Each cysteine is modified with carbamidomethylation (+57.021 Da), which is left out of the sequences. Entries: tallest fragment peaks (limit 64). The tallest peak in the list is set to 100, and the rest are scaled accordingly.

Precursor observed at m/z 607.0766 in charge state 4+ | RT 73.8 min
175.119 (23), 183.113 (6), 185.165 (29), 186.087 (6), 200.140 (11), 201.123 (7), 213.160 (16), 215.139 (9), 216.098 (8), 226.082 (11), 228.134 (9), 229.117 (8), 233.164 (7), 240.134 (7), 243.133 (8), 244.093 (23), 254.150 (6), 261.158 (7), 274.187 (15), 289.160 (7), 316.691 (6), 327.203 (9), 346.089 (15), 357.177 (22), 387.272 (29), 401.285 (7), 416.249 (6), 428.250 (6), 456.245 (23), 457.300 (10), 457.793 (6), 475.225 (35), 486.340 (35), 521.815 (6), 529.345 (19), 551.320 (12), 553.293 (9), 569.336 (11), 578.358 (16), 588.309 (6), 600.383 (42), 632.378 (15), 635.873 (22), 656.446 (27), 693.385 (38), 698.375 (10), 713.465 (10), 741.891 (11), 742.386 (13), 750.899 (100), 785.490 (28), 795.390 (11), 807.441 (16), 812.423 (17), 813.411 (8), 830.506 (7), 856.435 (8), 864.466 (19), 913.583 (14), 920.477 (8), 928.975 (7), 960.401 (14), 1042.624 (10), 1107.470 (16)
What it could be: {"VLNELENIDDDLEKEGIVIVR": 0.99}
PTMs: none | Molecular formula: C105H177N27O38 | Precursor mass error: +1.0 ppm | Matched intensity: 73% | Cleavages seen: 18 of 20 | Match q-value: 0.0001 | Source protein: Thioredoxin domain-containing protein (PSYICH_LOCUS13822, A0A9P0DBS1) | Position in protein: 604-624 | Taxon: Psylliodes chrysocephalus | Neutral mass: 2424.277 Da
Peaks accounted for: 175.119 = y1, 185.165 = a2, 200.140 = LN-CO internal, 201.123 = ID-CO internal, 213.160 = b2, 215.139 = EL-CO internal, 216.098 = NE-CO internal, 226.082 = NE-H2O internal, 228.134 = LN internal, 229.117 = ID internal, 243.133 = EL internal, 244.093 = NE internal, 274.187 = y2, 327.203 = b3, 346.089 = DDD internal, 357.177 = LNE internal, 387.272 = y3, 428.250 = a4, 456.245 = b4, 457.300 = y8(2+), 486.340 = y4, 521.815 = y9(2+), 551.320 = b5-H2O, 578.358 = y10(2+), 635.873 = y11(2+), 656.446 = y6, 693.385 = y12(2+), 698.375 = b6, 741.891 = y13-H2O(2+), 742.386 = y13-NH3(2+), 750.899 = y13(2+), 785.490 = y7, 795.390 = b7-NH3, 807.441 = y14(2+), 812.423 = b7, 864.466 = y15(2+), 913.583 = y8, 920.477 = y16-NH3(2+), 928.975 = y16(2+), 1042.624 = y9

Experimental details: The sample was obtained from Psylliodes chrysocephalus. Conditions of this sample: material: whole body, adult females (pool of 4). Cleavage enzyme: trypsin. Acquisition: HCD on Q Exactive.